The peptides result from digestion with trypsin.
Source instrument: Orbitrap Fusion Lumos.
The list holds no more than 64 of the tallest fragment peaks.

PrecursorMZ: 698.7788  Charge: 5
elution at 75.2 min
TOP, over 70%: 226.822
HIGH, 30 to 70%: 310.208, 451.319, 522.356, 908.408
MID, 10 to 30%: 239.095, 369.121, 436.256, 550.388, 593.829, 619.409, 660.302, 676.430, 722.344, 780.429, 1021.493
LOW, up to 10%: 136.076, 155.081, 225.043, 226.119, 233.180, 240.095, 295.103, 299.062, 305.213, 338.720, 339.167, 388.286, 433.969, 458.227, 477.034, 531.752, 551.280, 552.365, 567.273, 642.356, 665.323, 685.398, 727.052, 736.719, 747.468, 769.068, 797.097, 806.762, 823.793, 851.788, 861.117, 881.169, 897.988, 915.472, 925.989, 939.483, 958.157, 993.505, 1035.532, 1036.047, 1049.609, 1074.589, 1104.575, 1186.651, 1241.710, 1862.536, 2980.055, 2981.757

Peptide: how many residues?
It has 23 residues.

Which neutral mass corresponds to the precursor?
3488.858 Da, where the mass equals 5 times (m/z − 1.00728).

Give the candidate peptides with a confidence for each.
1) (tmtpro)-MDNGEGLPQYIK(tmtpro)DHPIYYAGPAK(tmtpro): 99%

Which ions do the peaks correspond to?
451.319 y1, 522.356 y2, 619.409 y3, 310.208 y3^2, 676.430 y4, 338.720 y4^2, 747.468 y5, 823.793 y16^3, 436.256 b1, 551.280 b2, 665.323 b3, 722.344 b4, 908.408 b6, 1021.493 b7, 226.119 int. AGP, 685.398 int. K(tmtpro)DH, 136.076 immonium Y, 305.213 whole tag

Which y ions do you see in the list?
y1, y2, y3, y4, y5 and y16.

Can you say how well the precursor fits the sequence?
Error -0.2 ppm vs. calculated m/z 698.7790.

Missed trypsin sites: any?
1 altogether: after K12.